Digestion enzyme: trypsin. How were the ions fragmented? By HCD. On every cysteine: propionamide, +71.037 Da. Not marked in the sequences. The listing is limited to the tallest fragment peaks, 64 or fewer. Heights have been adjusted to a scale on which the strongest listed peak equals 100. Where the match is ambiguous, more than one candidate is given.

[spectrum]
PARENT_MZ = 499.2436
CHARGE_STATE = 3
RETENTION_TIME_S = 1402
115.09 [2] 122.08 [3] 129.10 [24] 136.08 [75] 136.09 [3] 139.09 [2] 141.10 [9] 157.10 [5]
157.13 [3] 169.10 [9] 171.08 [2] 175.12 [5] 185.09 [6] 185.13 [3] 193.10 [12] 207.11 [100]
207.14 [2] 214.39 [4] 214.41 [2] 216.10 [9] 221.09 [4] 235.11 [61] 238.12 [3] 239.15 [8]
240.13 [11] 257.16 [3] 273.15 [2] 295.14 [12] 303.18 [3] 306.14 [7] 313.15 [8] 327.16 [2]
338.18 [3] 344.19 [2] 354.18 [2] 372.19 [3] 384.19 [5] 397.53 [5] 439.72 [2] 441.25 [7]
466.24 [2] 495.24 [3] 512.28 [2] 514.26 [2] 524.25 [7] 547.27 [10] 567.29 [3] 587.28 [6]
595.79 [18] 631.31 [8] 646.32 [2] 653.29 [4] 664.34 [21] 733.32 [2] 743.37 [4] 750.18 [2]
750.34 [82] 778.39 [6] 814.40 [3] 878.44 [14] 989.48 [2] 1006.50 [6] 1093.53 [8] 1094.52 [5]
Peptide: AYAPSQKPEGERY
Confidence: 99%
PTMs: none
Bond coverage: 9 of 12
Neutral mass: 1494.709 Da
Termini: one end was not made by the enzyme
Matched peaks: 207.11 (a2); 750.34 (y6); 136.08 (immonium Y); 235.11 (b2); 595.79 (y10^2+); 878.44 (y7); 295.14 (int. PSQ-H2O); 547.27 (y9^2+); 169.10 (int. AP); 216.10 (int. SQ); 141.10 (int. AP-CO); 631.31 (y11^2+); 1093.53 (y9); 313.15 (int. PSQ); 524.25 (y4); 441.25 (int. PSQK); 306.14 (b3); 587.28 (y10-NH3^2+); 1006.50 (y8); 185.09 (int. PS); 397.53 (y10^3+); 157.10 (int. PS-CO); 384.19 (int. APSQ); 653.29 (y5); 257.16 (int. QK); 338.18 (y2); 495.24 (y8-NH3^2+); 344.19 (int. SQK); 439.72 (y7^2+)